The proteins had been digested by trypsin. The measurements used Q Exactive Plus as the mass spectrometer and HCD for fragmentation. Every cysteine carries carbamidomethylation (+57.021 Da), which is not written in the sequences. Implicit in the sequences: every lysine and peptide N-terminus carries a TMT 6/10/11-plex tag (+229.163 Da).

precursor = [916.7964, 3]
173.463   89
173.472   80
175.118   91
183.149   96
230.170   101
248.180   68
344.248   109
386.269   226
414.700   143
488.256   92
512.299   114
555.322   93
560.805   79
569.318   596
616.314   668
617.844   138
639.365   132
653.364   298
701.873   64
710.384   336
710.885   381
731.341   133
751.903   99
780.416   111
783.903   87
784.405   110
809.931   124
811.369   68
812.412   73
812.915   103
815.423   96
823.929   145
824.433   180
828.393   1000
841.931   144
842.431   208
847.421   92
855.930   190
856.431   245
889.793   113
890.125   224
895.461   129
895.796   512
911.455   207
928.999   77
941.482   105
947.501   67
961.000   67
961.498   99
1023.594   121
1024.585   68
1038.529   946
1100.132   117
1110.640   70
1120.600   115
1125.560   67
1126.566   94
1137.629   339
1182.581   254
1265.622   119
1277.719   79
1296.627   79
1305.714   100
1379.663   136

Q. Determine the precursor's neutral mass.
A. M = (m/z − 1.00728) × 3 = 2747.367 Da.

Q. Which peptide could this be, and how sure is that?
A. RPGQQLNNPANM[+15.9949]GSPLPDGAGQQR (prob. 99%)

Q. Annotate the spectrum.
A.
175.118,y1
230.170,cleaved tag
386.269,b1
414.700,y8^2
488.256,y4
512.299,b7^2
560.805,b8-NH3^2
569.318,b8^2
616.314,y6
617.844,b9^2
653.364,b10^2
701.873,b11-NH3^2
710.384,b11^2
710.885,b11^2+i
731.341,y7
783.903,b12^2
784.405,b12^2+i
811.369,y8-NH3
812.412,b13^2
812.915,b13^2+i
828.393,y8
847.421,b14-NH3^2
855.930,b14^2
856.431,b14^2+i
895.461,precursor-CH4SO^3
941.482,y9
961.000,b16^2
961.498,b16^2+i
1023.594,b7
1038.529,y10
1120.600,b8-NH3
1125.560,y11
1137.629,b8
1182.581,y12
1265.622,y13-CH4SO
1277.719,a10
1305.714,b10
1379.663,y14-CH4SO

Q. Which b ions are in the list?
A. b1, b7, b8, b9, b10, b11, b12, b13, b14 and b16.